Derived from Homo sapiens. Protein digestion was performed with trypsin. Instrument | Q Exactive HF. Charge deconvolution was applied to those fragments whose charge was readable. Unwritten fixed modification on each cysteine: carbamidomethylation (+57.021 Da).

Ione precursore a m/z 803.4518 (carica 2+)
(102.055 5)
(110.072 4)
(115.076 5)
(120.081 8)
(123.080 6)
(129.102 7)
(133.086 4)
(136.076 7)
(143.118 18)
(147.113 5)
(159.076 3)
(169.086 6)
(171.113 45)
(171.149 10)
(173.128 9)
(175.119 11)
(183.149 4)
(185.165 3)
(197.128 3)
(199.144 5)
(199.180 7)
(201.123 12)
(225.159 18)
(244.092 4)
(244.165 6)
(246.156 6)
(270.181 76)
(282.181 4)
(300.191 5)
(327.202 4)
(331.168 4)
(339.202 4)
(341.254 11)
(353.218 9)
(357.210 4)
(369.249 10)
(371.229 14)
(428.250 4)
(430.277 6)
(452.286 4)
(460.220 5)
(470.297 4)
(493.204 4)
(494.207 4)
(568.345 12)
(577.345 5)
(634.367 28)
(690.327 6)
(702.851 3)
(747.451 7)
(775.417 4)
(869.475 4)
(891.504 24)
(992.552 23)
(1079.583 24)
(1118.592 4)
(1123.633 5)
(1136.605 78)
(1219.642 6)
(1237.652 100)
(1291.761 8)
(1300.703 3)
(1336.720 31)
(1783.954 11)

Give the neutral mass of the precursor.
With 1.00728 as the proton mass, (m/z − 1.00728) × 2 = 1604.889 Da.

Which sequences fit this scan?
VAVVTGSTSGIGFAIAR
Match confidence: 99%

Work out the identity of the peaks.
m/z 1237.652: y13
m/z 1136.605: y12
m/z 270.181: b3
m/z 171.113: b2
m/z 1336.720: y14
m/z 634.367: y6
m/z 891.504: y9
m/z 1079.583: y11
m/z 992.552: y10
m/z 143.118: a2
m/z 371.229: int AVVT
m/z 201.123: int VT
m/z 175.119: y1
m/z 341.254: a4
m/z 369.249: b4
m/z 171.149: int VV-CO
m/z 173.128: int VT-CO
m/z 120.081: immonium F
m/z 747.451: y7
m/z 430.277: y4
m/z 246.156: y2
m/z 1219.642: y13-H2O
m/z 300.191: int VVT
m/z 199.144: int VV
m/z 577.345: y5
m/z 1118.592: y12-H2O
m/z 282.181: int VVT-H2O
m/z 452.286: b5-H2O
m/z 470.297: b5
m/z 159.076: int TG

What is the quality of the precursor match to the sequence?
Calc. m/z 803.4516, error +0.3 ppm.

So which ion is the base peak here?
The annotation at m/z 1237.652 is y13, which stands for the last 13 residues (TGSTSGIGFAIAR), charge 1+.

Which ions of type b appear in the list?
b2, b3, b4 and b5.

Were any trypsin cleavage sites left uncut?
No, none.